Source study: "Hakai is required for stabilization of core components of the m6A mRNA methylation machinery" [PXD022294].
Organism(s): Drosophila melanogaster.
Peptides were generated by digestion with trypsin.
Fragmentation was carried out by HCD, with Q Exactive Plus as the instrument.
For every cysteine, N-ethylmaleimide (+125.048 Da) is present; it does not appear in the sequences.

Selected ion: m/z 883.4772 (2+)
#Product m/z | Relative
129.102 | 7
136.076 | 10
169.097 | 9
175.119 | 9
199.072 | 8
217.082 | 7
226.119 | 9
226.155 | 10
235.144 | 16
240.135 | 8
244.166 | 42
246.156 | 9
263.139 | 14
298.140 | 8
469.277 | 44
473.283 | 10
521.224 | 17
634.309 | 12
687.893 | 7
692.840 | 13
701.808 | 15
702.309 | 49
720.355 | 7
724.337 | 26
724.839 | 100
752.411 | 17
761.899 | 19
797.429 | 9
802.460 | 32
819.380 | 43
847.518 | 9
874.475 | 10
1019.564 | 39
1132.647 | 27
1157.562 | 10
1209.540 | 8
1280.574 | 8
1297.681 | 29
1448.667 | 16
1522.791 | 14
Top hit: YVEELLGDKLHPQPK
Reliability: 99%
Runners-up: n/a
Chemical formula: C81H128N20O24
Calculated mass: 1764.9410 Da
Precursor error: -0.7 ppm
Matched intensity: 47%
Backbone bonds with an ion: 8 of 14
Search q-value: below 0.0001
Source protein: Leucine-rich PPR motif-containing protein, mitochondrial (bsf, Q9VJ86)
Organism: Drosophila melanogaster
Neutral mass: 1764.940 Da
Peak assignments: {"129.102": "y1-H2O", "136.076": "immonium Y", "226.119": "internal-PQ", "226.155": "y2-H2O", "235.144": "a2", "244.166": "y2", "263.139": "b2", "469.277": "y4", "521.224": "b4", "634.309": "b5", "687.893": "y12(2+)", "752.411": "y13(2+)", "761.899": "b13(2+)", "847.518": "y7", "874.475": "precursor-H2O(2+)", "1019.564": "y9", "1132.647": "y10", "1297.681": "b11", "1522.791": "b13"}